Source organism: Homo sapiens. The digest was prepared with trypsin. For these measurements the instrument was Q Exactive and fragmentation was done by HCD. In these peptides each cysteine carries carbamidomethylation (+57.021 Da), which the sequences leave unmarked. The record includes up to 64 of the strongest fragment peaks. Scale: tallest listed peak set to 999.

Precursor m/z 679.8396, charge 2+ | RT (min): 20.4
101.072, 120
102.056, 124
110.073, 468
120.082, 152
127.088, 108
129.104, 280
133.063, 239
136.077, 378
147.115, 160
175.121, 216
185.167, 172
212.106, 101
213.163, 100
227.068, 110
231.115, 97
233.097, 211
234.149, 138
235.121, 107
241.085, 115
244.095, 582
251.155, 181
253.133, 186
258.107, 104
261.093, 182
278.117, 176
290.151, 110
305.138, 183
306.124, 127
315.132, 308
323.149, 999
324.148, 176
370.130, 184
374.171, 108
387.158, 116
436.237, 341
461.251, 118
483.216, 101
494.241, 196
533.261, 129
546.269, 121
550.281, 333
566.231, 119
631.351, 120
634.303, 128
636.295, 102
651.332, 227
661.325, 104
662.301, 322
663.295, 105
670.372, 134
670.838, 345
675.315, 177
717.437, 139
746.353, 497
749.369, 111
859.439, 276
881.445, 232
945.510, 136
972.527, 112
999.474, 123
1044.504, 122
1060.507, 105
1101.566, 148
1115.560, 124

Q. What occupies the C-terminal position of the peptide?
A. Arginine [R].

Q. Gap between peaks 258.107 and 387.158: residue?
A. Gap: 129.051 | Match: glutamate (E) | Residue mass: 129.043

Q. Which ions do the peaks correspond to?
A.
y1 175.12
y4 546.27
y5 675.32
y6 746.35
y7 859.44
y8 972.53
y9 1101.57
b2 258.11
b3 387.16
b2-NH3 241.09
b3-NH3 370.13
b4-NH3 483.22
a1 101.07
prec-H2O 2+ 670.84
Imm-E 102.06

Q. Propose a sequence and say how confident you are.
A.
* QEELLAEENQR, 99%

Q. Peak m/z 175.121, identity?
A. Ion y1 is the peak at m/z 175.121: the last residue (R), charge 1+.

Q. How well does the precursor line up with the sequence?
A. By calculation the m/z is 679.8310, which means an error of +12.7 ppm.

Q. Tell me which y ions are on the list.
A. y1, y4, y5, y6, y7, y8 and y9.